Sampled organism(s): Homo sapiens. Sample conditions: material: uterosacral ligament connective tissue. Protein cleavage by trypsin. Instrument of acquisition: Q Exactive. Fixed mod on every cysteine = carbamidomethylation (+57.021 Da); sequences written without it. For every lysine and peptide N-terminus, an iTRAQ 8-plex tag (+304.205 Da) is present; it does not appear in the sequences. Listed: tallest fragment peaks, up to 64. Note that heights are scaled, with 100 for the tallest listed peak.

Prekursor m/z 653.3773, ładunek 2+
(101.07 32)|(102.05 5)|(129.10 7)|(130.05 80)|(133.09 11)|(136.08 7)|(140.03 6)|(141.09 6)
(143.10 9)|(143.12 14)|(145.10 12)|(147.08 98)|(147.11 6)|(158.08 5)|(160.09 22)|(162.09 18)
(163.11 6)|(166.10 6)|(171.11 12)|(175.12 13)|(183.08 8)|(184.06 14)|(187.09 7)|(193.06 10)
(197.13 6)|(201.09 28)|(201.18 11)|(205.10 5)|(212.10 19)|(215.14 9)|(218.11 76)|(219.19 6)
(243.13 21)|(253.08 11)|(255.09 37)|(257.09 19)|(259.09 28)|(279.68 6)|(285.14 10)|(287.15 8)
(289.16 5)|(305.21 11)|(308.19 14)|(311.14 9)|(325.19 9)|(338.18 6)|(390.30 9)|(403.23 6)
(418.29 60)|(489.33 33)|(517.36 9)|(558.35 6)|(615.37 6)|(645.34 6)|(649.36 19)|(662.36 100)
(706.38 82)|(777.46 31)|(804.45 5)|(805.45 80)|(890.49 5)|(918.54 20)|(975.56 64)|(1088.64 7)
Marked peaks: 101.07: Imm-Q | 130.05: y1-NH3 | 143.12: int IG-CO | 147.08: y1 | 171.11: int IG | 201.09: y2-NH3 | 218.11: y2 | 305.21: intact tag | 390.30: a1 | 418.29: b1 | 489.33: b2 | 649.36: b3 | 706.38: b4 | 805.45: b5 | 918.54: b6 | 975.56: b7 | 1088.64: b8
Rank 1: LACGVIGIAQ
Probability correct: 0.99
Not ruled out: -
Chemical formula: C50[13C]7H100N15[15N]O16S; Calculated mass: 1304.7429 Da; Matched intensity: 55%; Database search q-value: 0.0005; From protein: Superoxide dismutase [Cu-Zn] (SOD1, P00441); Protein's organism: Homo sapiens; Neutral mass: 1304.740 Da